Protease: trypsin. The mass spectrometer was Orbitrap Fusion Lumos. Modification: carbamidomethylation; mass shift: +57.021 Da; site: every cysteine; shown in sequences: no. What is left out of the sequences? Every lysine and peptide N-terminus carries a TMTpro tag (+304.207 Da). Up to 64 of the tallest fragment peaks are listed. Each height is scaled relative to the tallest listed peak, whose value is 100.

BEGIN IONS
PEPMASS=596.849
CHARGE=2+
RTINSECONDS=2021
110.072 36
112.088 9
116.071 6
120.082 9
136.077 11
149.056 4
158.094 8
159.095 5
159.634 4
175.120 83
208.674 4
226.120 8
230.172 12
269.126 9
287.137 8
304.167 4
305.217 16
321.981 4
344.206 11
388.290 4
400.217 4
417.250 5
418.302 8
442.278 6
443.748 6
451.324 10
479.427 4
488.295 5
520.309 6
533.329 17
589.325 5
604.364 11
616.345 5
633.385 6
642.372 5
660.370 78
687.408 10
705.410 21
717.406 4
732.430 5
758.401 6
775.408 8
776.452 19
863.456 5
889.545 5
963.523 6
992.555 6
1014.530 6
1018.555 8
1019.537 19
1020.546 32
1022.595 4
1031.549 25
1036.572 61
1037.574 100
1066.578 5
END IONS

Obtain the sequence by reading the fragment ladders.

The neutral mass of the precursor (m/z 596.849, 2+) is 1191.683 Da.

Stepping through the y ions from the C-terminus, beginning from water plus a proton (19.018):
y1 175.120: +156.102 = R
y2 304.167: +129.047 = E
y3 417.250: +113.083 = L/I
y4 488.295: +71.045 = A
y5 589.325: +101.030 = T
y6 660.370: +71.045 = A
y7 775.408: +115.038 = D
Whole peptide (MH+) minus the last y ion: 417.28 = L/I with the terminal +304.21

The b ions, taken from the N-terminus, build up from a proton (1.007):
b1 418.302: +417.295 = L/I with the terminal +304.21
b2 533.329: +115.027 = D
b3 604.364: +71.035 = A
b4 705.410: +101.046 = T
b5 776.452: +71.042 = A
b6 889.545: +113.093 = L/I
Spacing between the final b ion and MH+ minus water: 285.14 = tentatively E + R, or V + W, order unknown

The sequence assigned to this spectrum is LDATALER, and its computed mass is 1191.678 Da. Telling L from I takes more than these masses.

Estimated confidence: confident, 99%
Matched peaks:
112.088	imm R-NH3
158.094	y1-NH3
175.120	y1
287.137	y2-NH3
304.167	y2
305.217	tag ion
400.217	y3-NH3
417.250	y3
418.302	b1
488.295	y4
533.329	b2
589.325	y5
604.364	b3
642.372	y6-H2O
660.370	y6
687.408	b4-H2O
705.410	b4
775.408	y7
776.452	b5
889.545	b6
1018.555	b7